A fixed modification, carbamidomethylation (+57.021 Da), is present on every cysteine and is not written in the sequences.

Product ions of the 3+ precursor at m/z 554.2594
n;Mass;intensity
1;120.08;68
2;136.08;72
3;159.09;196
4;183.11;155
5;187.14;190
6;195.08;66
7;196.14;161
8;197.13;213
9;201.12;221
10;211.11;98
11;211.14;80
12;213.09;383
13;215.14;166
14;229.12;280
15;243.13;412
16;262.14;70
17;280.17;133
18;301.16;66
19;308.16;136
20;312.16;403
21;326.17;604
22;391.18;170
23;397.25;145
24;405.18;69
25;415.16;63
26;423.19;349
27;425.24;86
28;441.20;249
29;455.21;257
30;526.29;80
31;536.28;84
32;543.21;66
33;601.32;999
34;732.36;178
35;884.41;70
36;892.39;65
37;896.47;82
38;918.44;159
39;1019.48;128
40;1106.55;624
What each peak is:
y2 +DK	262.14
y3 +E	391.18
y5 +PL	601.32
y5++	301.16
y6 +M	732.36
y7 +W	918.44
y8 +T	1019.48
b4	415.16
b5 +Q	543.21
int(PLED)	455.21
immonium W	159.09
Peptide: GQDNQVTWMPLEDK (confidence 0.99)
Bonds covered: 8 of 13
From protein: Nucleoporin Nup43 (LOC113496447, A0A7E5VT44)
Precursor neutral mass: 1659.756 Da
Order taken from the database: G1-N4, P10-L11, D13-K14

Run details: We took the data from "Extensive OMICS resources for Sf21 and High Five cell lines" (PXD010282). The study covers Spodoptera frugiperda and Trichoplusia ni. The sample: strain: High Five; material: cells; extract: tryptic peptides, high pH reversed-phase prefractionated; method: MaxQuant Andromeda peak list, HCD FTMS. The protein sample was treated with trypsin for digestion. Fragment peaks have been charge-reduced to 1+ wherever their charge could be determined.